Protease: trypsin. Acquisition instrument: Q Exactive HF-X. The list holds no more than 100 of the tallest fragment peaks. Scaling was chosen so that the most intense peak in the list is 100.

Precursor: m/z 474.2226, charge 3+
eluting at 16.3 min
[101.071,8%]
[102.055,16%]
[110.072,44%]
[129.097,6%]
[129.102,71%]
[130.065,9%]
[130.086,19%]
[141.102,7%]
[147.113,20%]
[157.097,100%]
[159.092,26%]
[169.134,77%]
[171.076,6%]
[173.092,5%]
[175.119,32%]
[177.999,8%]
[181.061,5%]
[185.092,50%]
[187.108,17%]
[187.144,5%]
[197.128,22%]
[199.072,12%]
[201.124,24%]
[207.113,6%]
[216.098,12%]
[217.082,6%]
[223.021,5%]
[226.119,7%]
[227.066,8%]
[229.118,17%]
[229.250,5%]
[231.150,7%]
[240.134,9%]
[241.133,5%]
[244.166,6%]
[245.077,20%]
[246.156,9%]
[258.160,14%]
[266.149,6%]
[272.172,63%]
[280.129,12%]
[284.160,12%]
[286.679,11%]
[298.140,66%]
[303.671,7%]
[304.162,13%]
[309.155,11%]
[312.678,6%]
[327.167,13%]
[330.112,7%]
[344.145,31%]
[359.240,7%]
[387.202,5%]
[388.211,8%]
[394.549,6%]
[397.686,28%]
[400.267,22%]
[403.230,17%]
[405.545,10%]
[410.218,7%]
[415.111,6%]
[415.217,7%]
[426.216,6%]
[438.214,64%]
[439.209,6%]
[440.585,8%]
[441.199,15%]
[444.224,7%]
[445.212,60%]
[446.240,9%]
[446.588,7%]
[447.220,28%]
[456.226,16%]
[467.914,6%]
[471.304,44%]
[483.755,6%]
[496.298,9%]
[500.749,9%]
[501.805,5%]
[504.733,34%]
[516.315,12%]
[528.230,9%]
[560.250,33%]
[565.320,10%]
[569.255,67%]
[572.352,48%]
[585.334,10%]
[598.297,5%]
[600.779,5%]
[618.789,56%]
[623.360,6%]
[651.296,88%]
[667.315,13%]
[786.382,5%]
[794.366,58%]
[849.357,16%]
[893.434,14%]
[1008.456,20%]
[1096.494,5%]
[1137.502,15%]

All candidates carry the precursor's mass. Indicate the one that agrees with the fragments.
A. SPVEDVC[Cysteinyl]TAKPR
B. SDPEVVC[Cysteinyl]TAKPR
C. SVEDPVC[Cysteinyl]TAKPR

Which one? A, SPVEDVC[Cysteinyl]TAKPR. Tally of matched b and y ions: 19 for A, 12 for B and 13 for C.

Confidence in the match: 90%
Assigned peaks: y(1) 175.12, y(2) 272.17, y(3) 400.27, y(4) 471.30, y(5) 572.35, y(5)^2+ 286.68, y(6) 794.37, y(6)^2+ 397.69, y(7) 893.43, y(7)^2+ 447.22, y(8) 1008.46, y(8)^2+ 504.73, y(9) 1137.50, y(9)^2+ 569.26, y(10)^2+ 618.79, y(11)^2+ 667.32, y(11)^3+ 445.21, b(2) 185.09, b(3) 284.16, b(5) 528.23, y(7)-18^2+ 438.21, y(9)-18^2+ 560.25, b(3)-18 266.15, a(2) 157.10, internal PV-28 169.13, internal TA 173.09, internal PV 197.13, internal VE-28 201.12, internal ED-28 217.08, internal ED-18 227.07, internal VE 229.12, internal ED 245.08, internal VED 344.15, internal PVED 441.20, immonium E 102.06